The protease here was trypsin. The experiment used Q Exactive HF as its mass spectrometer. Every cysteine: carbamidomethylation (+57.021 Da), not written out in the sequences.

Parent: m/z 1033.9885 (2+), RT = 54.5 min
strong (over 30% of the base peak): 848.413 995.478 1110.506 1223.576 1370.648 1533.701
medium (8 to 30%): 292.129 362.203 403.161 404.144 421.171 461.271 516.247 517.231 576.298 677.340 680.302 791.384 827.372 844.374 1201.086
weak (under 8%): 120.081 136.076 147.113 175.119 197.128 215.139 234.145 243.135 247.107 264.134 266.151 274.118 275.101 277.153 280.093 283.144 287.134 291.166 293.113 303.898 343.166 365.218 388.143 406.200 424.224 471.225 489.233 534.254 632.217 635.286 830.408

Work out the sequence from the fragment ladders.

Converting the precursor at m/z 1033.9885 (2+) to neutral mass gives 2065.962 Da.

We read the y series from the C-terminus, starting from water plus a proton (19.018):
y1 147.113: +128.095 = K
y2 234.145: +87.032 = S
y3 291.166: +57.021 = G
y4 362.203: +71.037 = A
y5 461.271: +99.068 = V
y6 576.298: +115.027 = D
y7 677.340: +101.042 = T
y8 791.384: +114.044 = N
y9 848.413: +57.029 = G
y10 995.478: +147.065 = F
y11 1110.506: +115.028 = D
y12 1223.576: +113.070 = L/I
y13 1370.648: +147.072 = F
y14 1533.701: +163.053 = Y
Delta (MH+ - last y): 533.27 = a stretch of undetermined residues

Stepping through the b ions from the N-terminus, beginning from a proton (1.007):
b2 292.129: +291.122 = a gap, perhaps Q + Y
b3 421.171: +129.042 = E
b4 534.254: +113.083 = L/I

Reading, N- to C-terminus: {291.122}ELYFLDFGNTDVAGSK (unresolved stretches are given as masses). I and L are not distinguished.

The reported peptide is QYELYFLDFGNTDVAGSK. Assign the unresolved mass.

QY weighs 291.122, for the gap of 291.122.
Peptide mass: 2065.963 Da (calculated).

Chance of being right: 99%
Annotated peaks: imm F = 120.08 | imm Y = 136.08 | y1 = 147.11 | int EL-CO = 215.14 | y2 = 234.15 | int EL = 243.14 | a2 = 264.13 | b2-H2O = 274.12 | b2-NH3 = 275.10 | int LY = 277.15 | y3 = 291.17 | b2 = 292.13 | int YE = 293.11 | y4 = 362.20 | int GNTD = 388.14 | b3-H2O = 403.16 | b3-NH3 = 404.14 | b3 = 421.17 | int LYF = 424.22 | y5 = 461.27 | y10-H2O++ = 489.23 | b4-H2O = 516.25 | b4-NH3 = 517.23 | b4 = 534.25 | y6 = 576.30 | y7 = 677.34 | y8 = 791.38 | y9-H2O = 830.41 | y9 = 848.41 | y10 = 995.48 | y11 = 1110.51 | y12 = 1223.58 | y13 = 1370.65 | y14 = 1533.70